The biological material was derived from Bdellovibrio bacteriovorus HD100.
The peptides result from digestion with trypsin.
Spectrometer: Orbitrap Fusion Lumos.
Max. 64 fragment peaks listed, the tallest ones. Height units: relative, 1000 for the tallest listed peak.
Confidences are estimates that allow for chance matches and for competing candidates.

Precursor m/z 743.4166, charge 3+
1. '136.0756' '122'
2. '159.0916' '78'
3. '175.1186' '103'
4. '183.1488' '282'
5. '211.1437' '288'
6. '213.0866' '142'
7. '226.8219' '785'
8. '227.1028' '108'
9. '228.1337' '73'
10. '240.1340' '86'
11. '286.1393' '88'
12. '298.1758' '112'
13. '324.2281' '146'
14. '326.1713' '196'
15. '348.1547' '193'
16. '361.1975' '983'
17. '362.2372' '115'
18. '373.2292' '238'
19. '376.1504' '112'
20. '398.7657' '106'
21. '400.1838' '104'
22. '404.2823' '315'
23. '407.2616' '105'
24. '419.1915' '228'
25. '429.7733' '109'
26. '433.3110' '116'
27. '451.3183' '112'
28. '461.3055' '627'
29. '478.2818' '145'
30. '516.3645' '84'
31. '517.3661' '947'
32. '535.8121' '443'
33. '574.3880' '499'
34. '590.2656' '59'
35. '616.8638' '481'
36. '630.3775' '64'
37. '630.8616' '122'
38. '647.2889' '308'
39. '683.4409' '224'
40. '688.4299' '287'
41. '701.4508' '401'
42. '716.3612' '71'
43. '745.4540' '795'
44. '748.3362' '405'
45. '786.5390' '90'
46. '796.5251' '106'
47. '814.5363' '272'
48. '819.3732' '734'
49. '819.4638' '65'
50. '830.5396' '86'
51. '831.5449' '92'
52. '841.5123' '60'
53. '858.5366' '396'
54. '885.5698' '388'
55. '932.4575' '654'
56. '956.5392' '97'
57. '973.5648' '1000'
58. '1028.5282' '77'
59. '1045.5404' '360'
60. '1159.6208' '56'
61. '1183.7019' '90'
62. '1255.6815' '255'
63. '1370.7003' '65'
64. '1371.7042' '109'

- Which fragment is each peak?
  159.0916 -> immonium W, 175.1186 -> y1, 183.1488 -> internal PI-CO, 211.1437 -> internal PI, 213.0866 -> internal DP, 228.1337 -> internal LN, 286.1393 -> internal GID, 324.2281 -> internal PIL, 326.1713 -> internal IDP, 361.1975 -> y2, 362.2372 -> b1, 400.1838 -> internal NGID, 433.3110 -> a2, 461.3055 -> b2, 574.3880 -> b3, 590.2656 -> y4, 647.2889 -> y5, 688.4299 -> b4, 745.4540 -> b5, 748.3362 -> y6, 819.3732 -> y7, 830.5396 -> a6, 831.5449 -> a6 iso1, 841.5123 -> b6-NH3, 858.5366 -> b6, 932.4575 -> y8, 956.5392 -> b7-NH3, 973.5648 -> b7, 1045.5404 -> y9, 1183.7019 -> b9, 1255.6815 -> y11, 1370.7003 -> y12, 1371.7042 -> y12 iso1

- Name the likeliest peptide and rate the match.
  1. [TMTpro]-GVLNGIDPILIATGNDWR (very high)